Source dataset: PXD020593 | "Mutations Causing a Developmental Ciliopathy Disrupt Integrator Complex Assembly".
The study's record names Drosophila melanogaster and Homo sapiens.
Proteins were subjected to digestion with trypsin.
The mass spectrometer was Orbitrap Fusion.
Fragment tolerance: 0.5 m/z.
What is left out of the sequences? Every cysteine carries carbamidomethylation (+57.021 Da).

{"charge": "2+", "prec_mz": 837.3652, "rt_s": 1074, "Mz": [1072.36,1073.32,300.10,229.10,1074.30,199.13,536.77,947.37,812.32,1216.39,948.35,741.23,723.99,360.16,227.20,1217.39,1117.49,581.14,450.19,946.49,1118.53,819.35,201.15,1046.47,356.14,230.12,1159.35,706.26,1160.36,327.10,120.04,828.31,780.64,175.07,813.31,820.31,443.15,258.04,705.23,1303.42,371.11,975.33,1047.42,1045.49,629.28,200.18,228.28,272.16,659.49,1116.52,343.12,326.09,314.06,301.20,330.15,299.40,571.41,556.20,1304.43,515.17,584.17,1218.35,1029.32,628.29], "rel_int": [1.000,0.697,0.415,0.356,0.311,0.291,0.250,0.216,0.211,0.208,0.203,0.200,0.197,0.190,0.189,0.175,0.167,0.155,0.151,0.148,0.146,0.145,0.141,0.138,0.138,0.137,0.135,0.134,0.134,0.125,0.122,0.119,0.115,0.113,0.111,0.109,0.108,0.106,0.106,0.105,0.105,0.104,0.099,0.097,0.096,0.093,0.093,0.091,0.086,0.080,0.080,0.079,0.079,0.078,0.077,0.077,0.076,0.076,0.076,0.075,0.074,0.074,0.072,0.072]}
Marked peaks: 175.07: y1+; 201.15: a2+; 229.10: b2+; 272.16: a3+; 300.10: b3+; 343.12: a4+; 371.11: b4+; 450.19: y4+; 515.17: b6+; 536.77: y9++; 571.41: y10-H2O++; 581.14: y5+; 584.17: b7-H2O+; 741.23: y6+; 812.32: y7+; 813.31: y7+ M+1; 828.31: precursor-H2O++; 975.33: y8+; 1072.36: y9+; 1073.32: y9+ M+1; 1159.35: y10+; 1216.39: y11+; 1217.39: y11+ M+1; 1303.42: y12+; 1304.43: y12+ M+1
Call: LDAASGSPYACMSTSR
Certainty: 0.99
Molecular formula: C67H108N20O26S2; Monoisotopic mass: 1672.7185 Da; Precursor mass error: -1.6 ppm; Explained intensity: 51%; Backbone bonds with an ion: 12 of 15; Source protein: Telomere-associated protein RIF1 (Rif1, Q9XZ34); Protein positions: 998-1013; Species: Drosophila melanogaster